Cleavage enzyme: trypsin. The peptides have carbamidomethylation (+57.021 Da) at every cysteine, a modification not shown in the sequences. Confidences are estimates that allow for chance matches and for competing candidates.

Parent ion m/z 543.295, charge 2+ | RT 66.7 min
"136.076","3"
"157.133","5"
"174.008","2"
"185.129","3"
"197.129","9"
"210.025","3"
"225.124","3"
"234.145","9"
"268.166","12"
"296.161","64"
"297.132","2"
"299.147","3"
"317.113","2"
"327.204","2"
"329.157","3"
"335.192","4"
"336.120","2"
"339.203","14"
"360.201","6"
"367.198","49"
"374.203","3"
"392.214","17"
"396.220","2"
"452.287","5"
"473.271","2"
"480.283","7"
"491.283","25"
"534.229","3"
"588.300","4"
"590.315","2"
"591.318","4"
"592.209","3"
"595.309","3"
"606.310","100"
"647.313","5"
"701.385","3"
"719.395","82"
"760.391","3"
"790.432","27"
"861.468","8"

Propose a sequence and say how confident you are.
(pyro)-QIAAIDVGTSK
Certainty: 99%

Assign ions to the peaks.
- y2, 234.15
- y3, 335.19
- y4, 392.21
- y5, 491.28
- y6, 606.31
- y7, 719.40
- y7++, 360.20
- y8, 790.43
- y9, 861.47
- b2, 225.12
- b3, 296.16
- b4, 367.20
- b5, 480.28
- b6, 595.31
- y4-H2O, 374.20
- y5-H2O, 473.27
- y6-H2O, 588.30
- y7-H2O, 701.39
- a2, 197.13
- a3, 268.17
- a4, 339.20
- a5, 452.29
- internal-IA-CO, 157.13
- internal-IA, 185.13